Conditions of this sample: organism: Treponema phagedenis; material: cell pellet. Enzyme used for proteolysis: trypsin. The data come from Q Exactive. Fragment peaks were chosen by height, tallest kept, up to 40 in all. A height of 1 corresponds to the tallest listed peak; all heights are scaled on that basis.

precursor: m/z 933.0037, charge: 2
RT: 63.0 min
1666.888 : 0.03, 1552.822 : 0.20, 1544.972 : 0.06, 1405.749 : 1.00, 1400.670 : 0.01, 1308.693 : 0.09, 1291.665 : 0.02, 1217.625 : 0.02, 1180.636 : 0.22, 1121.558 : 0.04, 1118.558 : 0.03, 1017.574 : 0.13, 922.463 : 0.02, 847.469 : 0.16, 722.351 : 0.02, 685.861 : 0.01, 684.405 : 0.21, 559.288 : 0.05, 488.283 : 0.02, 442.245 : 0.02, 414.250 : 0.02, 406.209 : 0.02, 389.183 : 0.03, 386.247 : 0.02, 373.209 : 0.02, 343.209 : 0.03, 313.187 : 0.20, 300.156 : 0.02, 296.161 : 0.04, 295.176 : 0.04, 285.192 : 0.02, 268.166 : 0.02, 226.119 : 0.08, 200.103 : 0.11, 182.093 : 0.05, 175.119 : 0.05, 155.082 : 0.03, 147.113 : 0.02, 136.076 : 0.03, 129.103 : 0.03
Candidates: {"QAIFPQYK[Acetyl]YPVALER": "very likely"}
Modified residues: acetylation on K8 | Formula: C89H133N21O23 | Calculated mass: 1863.9883 Da | Precursor mass error: +2.4 ppm | Backbone bonds with an ion: 10 of 14 | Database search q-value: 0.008 | Protein: Aldehyde-alcohol dehydrogenase (adhE, A0A0B7H3C5) | Location: 757-771 | Measured neutral mass: 1863.993 Da
Assigned peaks: 136.076 imm Y | 175.119 y1 | 182.093 b2-H2O | 200.103 b2 | 226.119 internal PQ | 268.166 internal PVA | 285.192 a3 | 295.176 b3-H2O | 296.161 b3-NH3 | 313.187 b3 | 389.183 internal PQY | 442.245 b4-H2O | 488.283 y4 | 559.288 internal PQYK[Acetyl] | 684.405 y6 | 722.351 internal PQYK[Acetyl]Y | 847.469 y7 | 1017.574 y8 | 1180.636 y9 | 1291.665 y10-NH3 | 1308.693 y10 | 1405.749 y11 | 1552.822 y12